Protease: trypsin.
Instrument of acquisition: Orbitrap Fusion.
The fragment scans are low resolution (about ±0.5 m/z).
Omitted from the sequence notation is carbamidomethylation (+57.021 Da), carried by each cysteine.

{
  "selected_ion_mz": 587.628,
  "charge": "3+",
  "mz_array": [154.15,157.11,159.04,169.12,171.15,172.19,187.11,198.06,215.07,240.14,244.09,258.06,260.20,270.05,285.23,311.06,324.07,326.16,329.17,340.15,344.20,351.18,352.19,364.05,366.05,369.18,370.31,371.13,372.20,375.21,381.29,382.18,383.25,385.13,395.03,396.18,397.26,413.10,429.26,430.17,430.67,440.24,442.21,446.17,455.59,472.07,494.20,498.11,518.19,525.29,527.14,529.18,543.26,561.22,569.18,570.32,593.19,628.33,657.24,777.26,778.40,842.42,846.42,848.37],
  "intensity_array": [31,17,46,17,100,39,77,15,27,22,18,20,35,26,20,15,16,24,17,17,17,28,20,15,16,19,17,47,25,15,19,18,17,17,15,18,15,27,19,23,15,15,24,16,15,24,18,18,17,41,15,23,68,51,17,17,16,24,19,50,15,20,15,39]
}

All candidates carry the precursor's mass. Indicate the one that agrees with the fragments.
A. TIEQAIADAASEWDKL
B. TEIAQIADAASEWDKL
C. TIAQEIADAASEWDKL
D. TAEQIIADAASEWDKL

A. Tally of matched b and y ions: 11 for A, 9 for B, 9 for C and 9 for D.

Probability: 99%
Fragment ions:
159.04  imm W
187.11  a2
215.07  b2
260.20  y2
326.16  b3-H2O
344.20  b3
375.21  y3
518.19  y9^2
543.26  b5
561.22  y4
628.33  a6
777.26  y6
778.40  y6+i
842.42  b8
848.37  y7